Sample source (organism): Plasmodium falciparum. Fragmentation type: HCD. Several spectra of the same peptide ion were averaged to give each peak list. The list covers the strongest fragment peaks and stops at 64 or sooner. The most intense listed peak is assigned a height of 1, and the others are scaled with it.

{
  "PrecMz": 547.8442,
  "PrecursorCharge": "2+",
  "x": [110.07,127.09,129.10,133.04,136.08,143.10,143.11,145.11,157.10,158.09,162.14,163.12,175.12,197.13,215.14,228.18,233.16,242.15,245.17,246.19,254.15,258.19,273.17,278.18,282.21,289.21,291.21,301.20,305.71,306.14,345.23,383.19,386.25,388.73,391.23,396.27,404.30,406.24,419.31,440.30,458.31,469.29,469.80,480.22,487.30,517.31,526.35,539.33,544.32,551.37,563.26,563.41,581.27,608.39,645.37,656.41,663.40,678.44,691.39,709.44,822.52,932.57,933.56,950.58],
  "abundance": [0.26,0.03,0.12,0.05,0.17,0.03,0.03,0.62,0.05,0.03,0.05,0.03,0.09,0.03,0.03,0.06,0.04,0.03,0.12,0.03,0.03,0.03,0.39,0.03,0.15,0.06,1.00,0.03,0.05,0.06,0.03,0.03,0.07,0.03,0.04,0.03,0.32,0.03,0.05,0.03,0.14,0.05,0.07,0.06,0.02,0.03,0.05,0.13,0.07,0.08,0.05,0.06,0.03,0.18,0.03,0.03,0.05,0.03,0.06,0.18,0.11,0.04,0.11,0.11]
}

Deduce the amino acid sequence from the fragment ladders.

For precursor m/z 547.8442 and charge 2+: neutral mass 1093.674 Da.

With water plus a proton (19.018) as the starting point, the y ladder from the C-terminus reads:
y1 291.21: +272.19 = K(+144.10)
y2 404.30: +113.09 = L/I
y3 551.37: +147.07 = F
y4 608.39: +57.02 = G
y5 709.44: +101.05 = T
y6 822.52: +113.08 = L/I
How far from the last y ion to MH+? 272.16 = Q with the terminal +144.10

b series, read from the N-terminus, beginning at a proton (1.007):
b1 273.17: +272.16 = Q with the terminal +144.10
b2 386.25: +113.08 = L/I
b3 487.30: +101.05 = T
b4 544.32: +57.02 = G
b5 691.39: +147.07 = F
Gap between the last b ion and the whole peptide (MH+, less water): 385.28 = maybe K(+144.10) + L/I; order not shown

Calculated mass 1093.674 Da; matched peptide [iTRAQ4plex]-QLTGFIK[iTRAQ4plex]. The masses do not tell L from I, so that choice is not read from the ladders.

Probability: 99%
Annotation: y1 291.21, y2 404.30, y3 551.37, y4 608.39, y5 709.44, y6 822.52, b1 273.17, b2 386.25, b3 487.30, b4 544.32, b5 691.39, b3-H2O 469.29, a1 245.17, a5 663.40, precursor-NH3²⁺ 539.33, int. LT-H2O 197.13, int. LT 215.14, int. TGF 306.14, intact tag 145.11